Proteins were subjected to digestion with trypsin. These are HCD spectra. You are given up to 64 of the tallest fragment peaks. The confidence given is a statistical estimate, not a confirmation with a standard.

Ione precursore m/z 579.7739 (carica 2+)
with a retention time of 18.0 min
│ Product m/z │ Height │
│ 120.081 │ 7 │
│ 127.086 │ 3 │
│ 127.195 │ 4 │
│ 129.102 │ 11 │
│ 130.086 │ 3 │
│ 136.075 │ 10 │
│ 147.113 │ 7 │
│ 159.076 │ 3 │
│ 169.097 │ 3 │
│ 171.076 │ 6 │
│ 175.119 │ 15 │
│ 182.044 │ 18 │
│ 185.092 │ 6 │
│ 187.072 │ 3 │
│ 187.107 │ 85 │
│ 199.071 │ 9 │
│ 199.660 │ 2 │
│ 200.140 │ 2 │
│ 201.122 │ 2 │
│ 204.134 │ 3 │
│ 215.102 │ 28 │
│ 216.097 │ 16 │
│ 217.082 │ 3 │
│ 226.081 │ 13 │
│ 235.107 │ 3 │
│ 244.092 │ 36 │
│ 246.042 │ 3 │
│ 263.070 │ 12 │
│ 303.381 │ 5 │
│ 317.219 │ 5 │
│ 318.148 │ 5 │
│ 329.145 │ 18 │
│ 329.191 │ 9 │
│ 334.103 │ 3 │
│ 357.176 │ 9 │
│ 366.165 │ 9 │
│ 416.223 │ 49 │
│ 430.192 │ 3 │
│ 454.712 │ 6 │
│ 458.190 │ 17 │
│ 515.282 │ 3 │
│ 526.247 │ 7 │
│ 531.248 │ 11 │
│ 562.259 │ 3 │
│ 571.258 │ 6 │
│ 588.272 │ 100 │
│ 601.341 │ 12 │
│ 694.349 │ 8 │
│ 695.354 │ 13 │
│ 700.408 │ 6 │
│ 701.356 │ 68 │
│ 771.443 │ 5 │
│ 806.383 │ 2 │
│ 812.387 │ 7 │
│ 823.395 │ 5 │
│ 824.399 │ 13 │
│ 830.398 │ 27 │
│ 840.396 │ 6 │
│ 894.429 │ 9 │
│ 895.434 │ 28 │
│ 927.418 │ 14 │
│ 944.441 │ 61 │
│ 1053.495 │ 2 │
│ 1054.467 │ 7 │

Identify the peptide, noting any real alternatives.
1) DVNELGDSGPR | 0.99

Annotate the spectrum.
175.119 [y_1]; 187.107 [a_2]; 215.102 [b_2]; 216.097 [internal NE-CO]; 226.081 [internal NE-H2O]; 244.092 [internal NE]; 329.145 [b_3]; 329.191 [y_3]; 357.176 [internal NEL]; 416.223 [y_4]; 430.192 [a_4]; 458.190 [b_4]; 531.248 [y_5]; 571.258 [prec-NH3^2]; 588.272 [y_6]; 701.356 [y_7]; 812.387 [y_8-H2O]; 830.398 [y_8]; 927.418 [y_9-NH3]; 944.441 [y_9]

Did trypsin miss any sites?
There are none.

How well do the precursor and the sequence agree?
We calculate m/z 579.7729, so the error is +1.7 ppm.

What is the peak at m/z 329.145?
That's b_3 at m/z 329.145, in other words the first 3 residues (DVN), charge 1+.